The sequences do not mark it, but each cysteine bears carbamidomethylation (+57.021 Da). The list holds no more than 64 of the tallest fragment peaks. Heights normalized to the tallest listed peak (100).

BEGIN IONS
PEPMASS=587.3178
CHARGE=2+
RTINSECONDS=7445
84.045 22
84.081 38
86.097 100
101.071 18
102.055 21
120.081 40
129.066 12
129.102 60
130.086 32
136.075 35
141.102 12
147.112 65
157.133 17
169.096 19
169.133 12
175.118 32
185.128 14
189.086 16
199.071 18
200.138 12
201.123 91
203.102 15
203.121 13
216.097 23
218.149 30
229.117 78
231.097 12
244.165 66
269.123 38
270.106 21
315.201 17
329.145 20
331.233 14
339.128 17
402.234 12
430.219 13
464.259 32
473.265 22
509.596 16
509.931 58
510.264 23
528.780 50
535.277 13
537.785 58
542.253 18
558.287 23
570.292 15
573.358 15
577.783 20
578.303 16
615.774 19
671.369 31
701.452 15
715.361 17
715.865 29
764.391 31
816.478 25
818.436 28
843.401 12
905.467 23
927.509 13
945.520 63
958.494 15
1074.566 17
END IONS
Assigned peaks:
imm E-H2O 84.045
imm K-NH3 84.081
imm L/I 86.097
imm E 102.055
y1-H2O 129.102
y1-NH3 130.086
y1 147.112
internal-LA-CO 157.133
internal-LA 185.128
y2-H2O 200.138
a2 201.123
y2 218.149
b2 229.117
y3 331.233
y8-H2O²⁺ 464.259
y8²⁺ 473.265
y9-H2O²⁺ 528.780
y9²⁺ 537.785
y5 573.358
y6 701.452
y7 816.478
b7 843.401
y8-H2O 927.509
y8 945.520
y9 1074.566
Best match: VEEDKLELAK (secure, 99%)
Error: -6.7 ppm; Backbone bonds with an ion: 8 of 9; Precursor neutral mass: 1172.621 Da; Residues whose order the peaks leave open: L6-E7

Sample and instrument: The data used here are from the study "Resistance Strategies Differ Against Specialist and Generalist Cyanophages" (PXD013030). Conditions of this sample: organism: Synechococcus; treatment: cyanophage infection. The protease here was trypsin. Fragmentation by HCD; spectra measured on Q Exactive.